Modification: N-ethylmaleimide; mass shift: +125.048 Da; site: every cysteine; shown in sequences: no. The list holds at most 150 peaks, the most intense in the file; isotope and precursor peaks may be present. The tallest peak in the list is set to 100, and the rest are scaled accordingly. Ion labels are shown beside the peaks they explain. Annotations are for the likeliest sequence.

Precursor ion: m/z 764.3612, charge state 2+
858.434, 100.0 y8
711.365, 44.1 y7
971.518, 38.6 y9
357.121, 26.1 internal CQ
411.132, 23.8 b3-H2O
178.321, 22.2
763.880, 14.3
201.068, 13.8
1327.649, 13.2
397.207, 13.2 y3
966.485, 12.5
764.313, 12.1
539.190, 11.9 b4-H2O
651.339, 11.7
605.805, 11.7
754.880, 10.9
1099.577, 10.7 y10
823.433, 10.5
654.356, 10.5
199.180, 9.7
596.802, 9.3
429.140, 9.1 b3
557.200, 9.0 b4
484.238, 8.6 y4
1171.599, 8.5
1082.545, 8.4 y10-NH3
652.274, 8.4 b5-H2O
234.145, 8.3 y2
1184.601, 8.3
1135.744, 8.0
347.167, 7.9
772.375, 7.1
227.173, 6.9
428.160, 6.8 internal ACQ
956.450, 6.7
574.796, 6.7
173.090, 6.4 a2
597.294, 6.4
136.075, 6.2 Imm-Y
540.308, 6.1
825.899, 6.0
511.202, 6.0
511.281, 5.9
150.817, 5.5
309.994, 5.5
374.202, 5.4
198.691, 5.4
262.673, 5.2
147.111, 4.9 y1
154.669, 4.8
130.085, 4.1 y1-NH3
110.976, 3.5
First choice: EACQIFGGLSYSK 0.99
Modified residues: only the fixed ones
Mass error: +0.2 ppm
Matched intensity: 55%
Backbone bonds with an ion: 8 of 12
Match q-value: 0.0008
Residues whose order the peaks leave open: E1-C3, G7-L9

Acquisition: Species in the dataset: Yarrowia lipolytica and Rhodotorula toruloides. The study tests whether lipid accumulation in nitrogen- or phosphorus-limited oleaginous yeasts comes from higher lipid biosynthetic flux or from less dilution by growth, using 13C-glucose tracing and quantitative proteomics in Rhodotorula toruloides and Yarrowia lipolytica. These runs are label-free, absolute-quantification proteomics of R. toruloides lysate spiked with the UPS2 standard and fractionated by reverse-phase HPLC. The sample: strain: IFO0880; material: cells; method: label-free data-dependent acquisition, Orbitrap Fusion Lumos. Enzyme: trypsin. The peptide ions were fragmented by HCD.